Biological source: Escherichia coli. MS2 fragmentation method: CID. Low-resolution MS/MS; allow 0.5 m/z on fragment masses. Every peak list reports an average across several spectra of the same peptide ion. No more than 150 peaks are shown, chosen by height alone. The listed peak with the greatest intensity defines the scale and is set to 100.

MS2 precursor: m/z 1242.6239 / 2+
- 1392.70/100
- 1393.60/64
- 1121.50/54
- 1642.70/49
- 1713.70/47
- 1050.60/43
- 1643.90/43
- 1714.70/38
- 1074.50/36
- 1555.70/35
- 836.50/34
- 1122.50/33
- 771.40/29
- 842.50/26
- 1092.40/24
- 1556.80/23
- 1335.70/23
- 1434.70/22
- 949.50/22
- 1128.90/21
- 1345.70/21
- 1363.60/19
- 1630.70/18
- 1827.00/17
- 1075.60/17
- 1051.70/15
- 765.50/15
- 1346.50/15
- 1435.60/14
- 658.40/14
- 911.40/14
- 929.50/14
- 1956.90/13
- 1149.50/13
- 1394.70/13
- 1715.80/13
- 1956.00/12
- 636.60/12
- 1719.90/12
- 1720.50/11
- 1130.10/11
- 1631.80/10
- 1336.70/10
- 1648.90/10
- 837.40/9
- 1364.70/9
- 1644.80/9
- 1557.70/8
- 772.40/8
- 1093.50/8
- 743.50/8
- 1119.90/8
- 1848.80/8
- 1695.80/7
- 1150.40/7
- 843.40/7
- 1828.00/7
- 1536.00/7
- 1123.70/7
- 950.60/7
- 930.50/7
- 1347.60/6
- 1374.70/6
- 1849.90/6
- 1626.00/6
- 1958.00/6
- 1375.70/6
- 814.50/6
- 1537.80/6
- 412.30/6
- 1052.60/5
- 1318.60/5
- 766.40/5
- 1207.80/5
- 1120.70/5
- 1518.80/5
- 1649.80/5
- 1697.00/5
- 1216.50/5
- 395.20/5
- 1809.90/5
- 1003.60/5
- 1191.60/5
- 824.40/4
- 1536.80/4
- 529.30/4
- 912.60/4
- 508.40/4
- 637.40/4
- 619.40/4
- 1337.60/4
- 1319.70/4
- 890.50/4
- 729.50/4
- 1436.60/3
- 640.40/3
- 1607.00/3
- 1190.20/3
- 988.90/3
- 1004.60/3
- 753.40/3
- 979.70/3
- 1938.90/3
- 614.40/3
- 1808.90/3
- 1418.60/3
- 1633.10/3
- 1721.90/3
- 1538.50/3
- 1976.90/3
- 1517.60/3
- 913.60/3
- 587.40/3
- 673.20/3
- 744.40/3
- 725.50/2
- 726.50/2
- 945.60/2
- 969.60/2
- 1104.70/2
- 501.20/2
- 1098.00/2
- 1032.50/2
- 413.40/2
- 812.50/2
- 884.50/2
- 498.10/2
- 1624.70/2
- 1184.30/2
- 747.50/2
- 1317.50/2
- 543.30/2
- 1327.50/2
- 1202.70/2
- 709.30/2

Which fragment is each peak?
395.20 [y3 +GYR], 508.40 [y4 +L], 636.60 [y5 +Q], 765.50 [y6 +E], 836.50 [y7 +A], 949.50 [y8 +L], 1050.60 [y9 +T], 1121.50 [y10 +A], 1335.70 [y12 +TL], 1392.70 [y13 +G], 1555.70 [y14 +Y], 1642.70 [y15 +S], 1713.70 [y16 +A], 1827.00 [y17 +I], 1956.00 [y18 +E], 1128.90 [y20 2+ +HY], 529.30 [b4], 658.40 [b5 +E], 771.40 [b6 +I], 842.50 [b7 +A], 929.50 [b8 +S], 1092.40 [b9 +Y], 1149.50 [b10 +G], 1363.60 [b12 +TL], 1434.70 [b13 +A], 1648.90 [b15 +TL], 1719.90 [b16 +A], 1848.80 [b17 +E], 1976.90 [b18 +Q], 1032.50 [y9-H2O], 1318.60 [y12-NH3], 1374.70 [y13-H2O], 1537.80 [y14-H2O], 1695.80 [y16-H2O], 1808.90 [y17-H2O], 1809.90 [y17-NH3], 1938.90 [y18-NH3], 753.40 [b6-H2O], 824.40 [b7-H2O], 911.40 [b8-H2O], 1074.50 [b9-H2O], 1345.70 [b12-H2O], 1630.70 [b15-H2O], 501.20 [a4], 814.50 [a7], 637.40 [y5 isotope], 766.40 [y6 isotope], 772.40 [b6 isotope], 837.40 [y7 isotope], 843.40 [b7 isotope], 912.60 [b8-H2O isotope], 930.50 [b8 isotope], 950.60 [y8 isotope], 1051.70 [y9 isotope], 1075.60 [b9-H2O isotope], 1093.50 [b9 isotope], 1122.50 [y10 isotope], 1150.40 [b10 isotope], 1319.70 [y12-NH3 isotope], 1336.70 [y12 isotope], 1346.50 [b12-H2O isotope], 1364.70 [b12 isotope], 1393.60 [y13 isotope], 1435.60 [b13 isotope], 1556.80 [y14 isotope], 1631.80 [b15-H2O isotope], 1649.80 [b15 isotope], 1697.00 [y16-H2O isotope], 1714.70 [y16 isotope], 1828.00 [y17 isotope], 1849.90 [b17 isotope], 1956.90 [y18 isotope]

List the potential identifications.
VEHYEIASYGTLATLAEQLGYR (0.99)

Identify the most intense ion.
m/z 1392.70 is labelled y13, which refers to the last 13 residues (GTLATLAEQLGYR), charge 1+.

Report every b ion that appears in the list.
b4, b5, b6, b7, b8, b9, b10, b12, b13, b15, b16, b17 and b18.